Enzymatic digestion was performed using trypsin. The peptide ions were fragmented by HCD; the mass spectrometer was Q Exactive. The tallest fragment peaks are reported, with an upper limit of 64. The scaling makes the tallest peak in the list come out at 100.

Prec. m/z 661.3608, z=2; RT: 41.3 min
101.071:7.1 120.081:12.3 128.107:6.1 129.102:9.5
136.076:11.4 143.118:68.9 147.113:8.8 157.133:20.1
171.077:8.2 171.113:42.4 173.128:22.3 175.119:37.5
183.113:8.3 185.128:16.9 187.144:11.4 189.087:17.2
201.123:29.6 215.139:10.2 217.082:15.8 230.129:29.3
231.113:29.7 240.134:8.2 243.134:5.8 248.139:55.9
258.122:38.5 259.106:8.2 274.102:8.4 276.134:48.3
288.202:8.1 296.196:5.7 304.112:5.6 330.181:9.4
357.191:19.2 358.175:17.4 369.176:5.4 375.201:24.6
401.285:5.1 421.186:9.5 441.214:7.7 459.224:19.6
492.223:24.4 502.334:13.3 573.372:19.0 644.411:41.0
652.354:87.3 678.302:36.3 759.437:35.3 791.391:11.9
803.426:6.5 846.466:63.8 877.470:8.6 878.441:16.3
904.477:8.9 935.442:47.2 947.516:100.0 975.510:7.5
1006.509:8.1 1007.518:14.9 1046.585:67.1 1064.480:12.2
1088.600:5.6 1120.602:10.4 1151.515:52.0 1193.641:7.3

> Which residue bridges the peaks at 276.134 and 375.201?
Spacing 99.067 -> valine (V), residue mass 99.068.

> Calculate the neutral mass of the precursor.
1320.707 Da; that is (m/z − 1.00728) times 2.

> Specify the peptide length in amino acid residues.
Its length is 12 residues.

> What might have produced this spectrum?
1. QFVTSDAATIIR (0.99)

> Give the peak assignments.
y9+ 947.516; p-H2O++ 652.354; y10+ 1046.585; y8+ 846.466; a2+ 248.139; b2+ 276.134; y6+ 644.411; b2-H2O+ 258.122; y1+ 175.119; b6+ 678.302; y7+ 759.437; int(VT) 201.123; b3+ 375.201; int(VT-CO) 173.128; b4-NH3+ 459.224; b3-H2O+ 357.191; y5+ 573.372; b3-NH3+ 358.175; int(TS) 189.087; y4+ 502.334; F immonium 120.081; int(TI-CO) 187.144; int(TI) 215.139; int(SDA) 274.102; int(VT-H2O) 183.113; int(TS-H2O) 171.077; b2-NH3+ 259.106; y2+ 288.202; y11+ 1193.641; a1+ 101.071; int(TSD) 304.112; y3+ 401.285

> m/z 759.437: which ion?
m/z 759.437 is y7+: the last 7 residues (DAATIIR), charge 1+.

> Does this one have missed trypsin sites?
No site was missed.

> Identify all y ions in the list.
y1, y2, y3, y4, y5, y6, y7, y8, y9, y10 and y11.